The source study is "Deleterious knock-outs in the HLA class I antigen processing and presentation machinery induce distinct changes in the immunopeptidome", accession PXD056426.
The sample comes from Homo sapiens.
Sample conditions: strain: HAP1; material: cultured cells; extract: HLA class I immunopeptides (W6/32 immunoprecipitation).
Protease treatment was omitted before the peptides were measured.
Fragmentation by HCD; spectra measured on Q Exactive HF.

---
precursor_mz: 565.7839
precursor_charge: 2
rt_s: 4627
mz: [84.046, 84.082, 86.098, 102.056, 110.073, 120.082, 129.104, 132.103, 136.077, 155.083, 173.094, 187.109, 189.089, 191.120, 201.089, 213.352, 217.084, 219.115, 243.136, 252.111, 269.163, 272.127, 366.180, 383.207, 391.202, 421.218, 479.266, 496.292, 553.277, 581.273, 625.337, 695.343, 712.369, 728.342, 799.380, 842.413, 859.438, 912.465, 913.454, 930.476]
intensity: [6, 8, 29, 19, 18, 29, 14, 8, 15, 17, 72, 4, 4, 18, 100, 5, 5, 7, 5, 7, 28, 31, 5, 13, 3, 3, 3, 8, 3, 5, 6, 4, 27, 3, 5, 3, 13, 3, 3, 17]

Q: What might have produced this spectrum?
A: AEAFSELNHL
Match confidence: 99%

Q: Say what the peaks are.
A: 132.103 -> y1 +L, 269.163 -> y2 +H, 383.207 -> y3 +N, 496.292 -> y4 +L, 625.337 -> y5 +E, 712.369 -> y6 +S, 859.438 -> y7 +F, 930.476 -> y8 +A, 201.089 -> b2 +AE, 272.127 -> b3 +A, 366.180 -> y3-NH3, 479.266 -> y4-NH3, 695.343 -> y6-NH3, 842.413 -> y7-NH3, 421.218 -> y7-H2O^2+, 912.465 -> y8-H2O, 913.454 -> y8-NH3, 173.094 -> a2, 189.089 -> internal SE-CO, 191.120 -> internal AF-CO, 217.084 -> internal SE, 219.115 -> internal AF, 243.136 -> internal EL, 252.111 -> internal NH, 84.046 -> imm(E-H2O), 86.098 -> imm(L/I), 102.056 -> imm(E), 110.073 -> imm(H), 120.082 -> imm(F)